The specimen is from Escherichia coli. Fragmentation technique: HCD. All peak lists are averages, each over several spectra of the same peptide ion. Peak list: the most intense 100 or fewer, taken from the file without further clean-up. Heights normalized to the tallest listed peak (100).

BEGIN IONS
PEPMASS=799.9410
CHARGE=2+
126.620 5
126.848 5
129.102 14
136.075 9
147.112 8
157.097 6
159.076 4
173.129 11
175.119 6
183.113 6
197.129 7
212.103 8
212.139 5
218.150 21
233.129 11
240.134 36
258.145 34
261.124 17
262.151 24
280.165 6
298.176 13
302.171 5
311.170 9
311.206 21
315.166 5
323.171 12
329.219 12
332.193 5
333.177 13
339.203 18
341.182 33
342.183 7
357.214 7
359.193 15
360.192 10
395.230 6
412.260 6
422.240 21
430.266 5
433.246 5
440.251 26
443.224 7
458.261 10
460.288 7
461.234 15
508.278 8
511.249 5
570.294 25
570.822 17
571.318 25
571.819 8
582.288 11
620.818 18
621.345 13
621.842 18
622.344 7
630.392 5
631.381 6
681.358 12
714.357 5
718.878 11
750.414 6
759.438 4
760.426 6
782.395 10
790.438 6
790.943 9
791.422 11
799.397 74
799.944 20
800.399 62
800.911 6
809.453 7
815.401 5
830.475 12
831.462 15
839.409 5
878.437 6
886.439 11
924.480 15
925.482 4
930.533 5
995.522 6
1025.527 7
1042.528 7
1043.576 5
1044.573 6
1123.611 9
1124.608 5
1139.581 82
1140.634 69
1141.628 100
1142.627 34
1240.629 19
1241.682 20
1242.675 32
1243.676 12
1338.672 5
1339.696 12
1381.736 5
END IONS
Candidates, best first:
* VGTVTPNVAEAVKN[+0.9840]AK [50%]
* VGTVTPN[+0.9840]VAEAVKNAK [50%]
These differ only in where the modification sits.
Protein match: Large ribosomal subunit protein uL1 (rplA, P0A7L0)
Assignments for the first candidate:
129.102	a2
147.112	y1
157.097	b2
218.150	y2
240.134	b3-H2O
258.145	b3
280.165	internal VTP-H2O
298.176	internal VTP
302.171	internal TVT
311.170	internal PNV
315.166	y3-H2O
329.219	a4
333.177	y3
339.203	b4-H2O
357.214	b4
359.193	internal GTVT
430.266	a5
440.251	b5-H2O
458.261	b5
511.249	internal PNVAE
571.318	y11^2+
571.819	y11^2+ isotope
582.288	internal PNVAEA
621.842	y12^2+
622.344	y12^2+ isotope
631.381	y6
750.414	y15^2+
760.426	y7
790.943	precursor-H2O^2+
791.422	precursor-NH3^2+
799.944	precursor^2+
831.462	y8
930.533	y9
1044.573	y10
1123.611	y11-H2O
1124.608	y11-H2O isotope
1141.628	y11
1142.627	y11 isotope
1242.675	y12
1243.676	y12 isotope
1381.736	b14